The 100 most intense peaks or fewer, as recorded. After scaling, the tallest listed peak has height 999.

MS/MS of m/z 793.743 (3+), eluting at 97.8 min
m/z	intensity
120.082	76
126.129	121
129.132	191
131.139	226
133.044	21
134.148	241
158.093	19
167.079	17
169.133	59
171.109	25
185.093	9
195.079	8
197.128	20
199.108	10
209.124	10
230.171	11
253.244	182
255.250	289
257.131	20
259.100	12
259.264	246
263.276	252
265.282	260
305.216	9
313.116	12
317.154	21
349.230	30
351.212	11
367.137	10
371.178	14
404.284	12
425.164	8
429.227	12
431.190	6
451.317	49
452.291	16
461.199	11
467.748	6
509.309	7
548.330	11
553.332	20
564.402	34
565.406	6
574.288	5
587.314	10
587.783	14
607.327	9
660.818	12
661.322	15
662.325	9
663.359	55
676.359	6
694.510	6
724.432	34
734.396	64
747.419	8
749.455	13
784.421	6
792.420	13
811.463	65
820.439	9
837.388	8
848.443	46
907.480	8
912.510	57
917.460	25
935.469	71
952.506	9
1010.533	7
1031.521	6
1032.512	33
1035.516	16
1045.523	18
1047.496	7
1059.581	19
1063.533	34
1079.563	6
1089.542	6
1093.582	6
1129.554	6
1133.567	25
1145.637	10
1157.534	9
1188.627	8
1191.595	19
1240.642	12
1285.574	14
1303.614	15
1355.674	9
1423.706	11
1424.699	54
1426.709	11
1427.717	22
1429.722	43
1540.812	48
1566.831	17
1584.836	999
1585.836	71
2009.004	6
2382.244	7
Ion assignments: 451.317 (y(1)+), 564.402 (y(2)+), 724.432 (y(3)+), 811.463 (y(4)+), 912.510 (y(5)+), 1059.581 (y(6)+), 1188.627 (y(7)+), 404.284 (b(1)+), 548.330 (b(3)+), 663.359 (b(4)+), 734.396 (b(5)+), 848.443 (b(6)+), 935.469 (b(7)+), 1063.533 (b(8)+), 1191.595 (b(9)+), 1426.709 (y(9)-H2O+), 1427.717 (y(9)-NH3+), 917.460 (b(7)-H2O+), 1045.523 (b(8)-H2O+), 1303.614 (b(10)-NH3+), 907.480 (a(7)+), 120.082 (imm. F), 133.044 (imm. C(cam)), 126.129 (reporter), 129.132 (reporter), 131.139 (reporter), 134.148 (reporter), 565.406 (y(2)+ isotope)
Proposed peptides:
1. [TMTpro]-VGSDANSQQEFTSC[Carbamidomethyl]LK[TMTpro] | 99%
Monoisotopic mass: 2378.2033 Da; Matched intensity: 33%; Order not shown by the fragments: G2-S3

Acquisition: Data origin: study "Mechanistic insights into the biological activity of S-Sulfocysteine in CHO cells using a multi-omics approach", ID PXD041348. Organism: Cricetulus griseus. Experimental condition: run type: fraction series; strain: CHO-K1 GS; material: cells; extract: tryptic peptides, high pH reversed-phase fraction; fraction: fraction 3. Digestion enzyme: trypsin. These spectra were measured on timsTOF Pro.